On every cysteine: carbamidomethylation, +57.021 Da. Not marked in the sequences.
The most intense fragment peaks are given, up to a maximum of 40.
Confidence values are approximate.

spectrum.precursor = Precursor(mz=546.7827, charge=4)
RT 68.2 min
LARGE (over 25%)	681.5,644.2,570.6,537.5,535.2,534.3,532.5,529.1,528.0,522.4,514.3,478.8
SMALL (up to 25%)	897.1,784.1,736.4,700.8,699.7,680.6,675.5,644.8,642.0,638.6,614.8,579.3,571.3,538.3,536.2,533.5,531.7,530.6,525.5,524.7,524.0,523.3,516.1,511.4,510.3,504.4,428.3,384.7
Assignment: AAGAGNEAAALFLATSGAHANHR(+6) (99%)
PTMs: a heavy SILAC label on R23
Error: +4.1 ppm
Explained intensity: 39%
Bond coverage: 10 of 22
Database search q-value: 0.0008
From protein: Rabankyrin-5 (Ankfy1, Q810B6)
Measured neutral mass: 2183.102 Da
Order taken from the database: G3-A8, G17-R23
Interpreted peaks:
- 681.5: y21+++
- 478.8: y9++
- 522.4: b12++
- 644.2: y12++
- 570.6: y11++
- 579.3: b13++
- 784.1: b10+
- 897.1: b11+
- 428.3: y8++
- 736.4: y14++
- 642.0: b8+
- 614.8: b14++
- 700.8: y13++
- 384.7: y7++

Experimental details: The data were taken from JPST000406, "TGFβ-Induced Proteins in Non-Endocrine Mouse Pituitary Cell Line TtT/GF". Sample origin: Mus musculus. The sample: strain: TtT/GF; material: cultured cells; silac mix: vehicle (light) and SB431542 TGFβ receptor I inhibitor (heavy); fraction: fraction 17. Digest: trypsin. Spectra from LTQ Orbitrap. Fragment m/z values are accurate only to about 0.5.